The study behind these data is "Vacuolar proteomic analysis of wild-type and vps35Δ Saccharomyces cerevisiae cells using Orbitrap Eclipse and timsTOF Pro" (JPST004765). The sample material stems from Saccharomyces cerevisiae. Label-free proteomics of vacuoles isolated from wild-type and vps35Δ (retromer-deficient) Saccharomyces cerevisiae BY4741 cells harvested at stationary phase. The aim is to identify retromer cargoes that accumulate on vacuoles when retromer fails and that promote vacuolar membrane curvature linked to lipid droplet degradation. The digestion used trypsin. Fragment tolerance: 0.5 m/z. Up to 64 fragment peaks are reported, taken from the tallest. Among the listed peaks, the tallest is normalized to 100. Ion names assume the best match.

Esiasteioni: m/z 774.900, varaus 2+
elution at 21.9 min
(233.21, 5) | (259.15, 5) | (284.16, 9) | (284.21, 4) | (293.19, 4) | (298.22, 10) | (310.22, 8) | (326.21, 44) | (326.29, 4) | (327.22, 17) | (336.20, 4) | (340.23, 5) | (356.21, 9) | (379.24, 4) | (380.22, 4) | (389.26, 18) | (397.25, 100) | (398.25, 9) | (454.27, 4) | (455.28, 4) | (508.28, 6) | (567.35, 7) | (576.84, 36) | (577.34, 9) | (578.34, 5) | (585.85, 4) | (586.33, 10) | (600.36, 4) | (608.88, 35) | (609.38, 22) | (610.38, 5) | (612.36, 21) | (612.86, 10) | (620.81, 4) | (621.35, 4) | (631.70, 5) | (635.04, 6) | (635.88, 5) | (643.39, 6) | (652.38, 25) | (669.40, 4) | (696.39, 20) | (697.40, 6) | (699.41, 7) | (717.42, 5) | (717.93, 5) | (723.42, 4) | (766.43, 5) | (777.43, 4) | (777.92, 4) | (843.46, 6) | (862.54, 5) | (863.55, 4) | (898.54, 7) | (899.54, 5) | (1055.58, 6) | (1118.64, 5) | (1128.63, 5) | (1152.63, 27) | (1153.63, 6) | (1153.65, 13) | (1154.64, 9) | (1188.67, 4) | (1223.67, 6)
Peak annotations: y2+ 310.22, y4+ 586.33, y5+ 699.41, y8+ 1055.58, y9+ 1152.63, y9++ 576.84, y10+ 1223.67, y10++ 612.36, y12++ 717.42, b3+ 326.21, b4+ 397.25, y2-NH3+ 293.19, b4-H2O+ 379.24, a3+ 298.22, b4+ iso1 398.25, y9+ iso1 1153.63
Putative IDs:
* DPIAPIENLEFYK [99%]
Modified residues: none | Explained intensity: 45% | Bond coverage: 7 of 12 | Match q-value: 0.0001 | Species: Saccharomyces cerevisiae | Measured neutral mass: 1547.785 Da | Residues the ladder does not order: P2-I3, I6-N8, E10-F11, Y12-K13